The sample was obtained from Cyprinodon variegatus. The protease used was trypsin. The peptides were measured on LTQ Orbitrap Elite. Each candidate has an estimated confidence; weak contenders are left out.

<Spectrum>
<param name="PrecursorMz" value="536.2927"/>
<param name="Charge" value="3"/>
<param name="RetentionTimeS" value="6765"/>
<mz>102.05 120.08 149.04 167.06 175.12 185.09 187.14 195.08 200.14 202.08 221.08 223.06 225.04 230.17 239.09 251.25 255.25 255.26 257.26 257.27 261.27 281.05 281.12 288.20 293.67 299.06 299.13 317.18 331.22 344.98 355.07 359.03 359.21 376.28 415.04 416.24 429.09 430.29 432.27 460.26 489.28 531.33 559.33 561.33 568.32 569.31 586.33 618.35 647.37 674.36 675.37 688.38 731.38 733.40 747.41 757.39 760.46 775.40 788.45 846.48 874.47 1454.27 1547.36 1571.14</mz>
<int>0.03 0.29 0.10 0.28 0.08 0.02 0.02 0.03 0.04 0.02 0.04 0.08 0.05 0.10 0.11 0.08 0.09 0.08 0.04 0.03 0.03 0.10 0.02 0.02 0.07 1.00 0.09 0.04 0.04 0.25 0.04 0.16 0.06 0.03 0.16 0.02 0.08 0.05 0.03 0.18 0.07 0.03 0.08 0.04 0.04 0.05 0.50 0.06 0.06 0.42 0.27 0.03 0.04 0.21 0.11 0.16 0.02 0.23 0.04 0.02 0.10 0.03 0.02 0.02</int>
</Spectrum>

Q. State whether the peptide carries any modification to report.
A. Yes, it bears a TMT 6/10/11-plex tag on the N-terminus.

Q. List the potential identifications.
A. {"[TMT6plex]-ETVDTVFPSNIR": "very strong"}

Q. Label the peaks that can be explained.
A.
* 102.05 = imm E
* 120.08 = imm F
* 175.12 = y1
* 230.17 = intact tag
* 281.12 = PSN-H2O internal
* 288.20 = y2
* 293.67 = y5^2
* 299.13 = PSN internal
* 331.22 = a1
* 359.21 = b1
* 432.27 = a2
* 460.26 = b2
* 489.28 = y4
* 531.33 = a3
* 559.33 = b3
* 568.32 = y5-H2O
* 569.31 = y5-NH3
* 586.33 = y5
* 674.36 = b4
* 733.40 = y6
* 747.41 = a5
* 757.39 = b5-H2O
* 775.40 = b5
* 846.48 = a6
* 874.47 = b6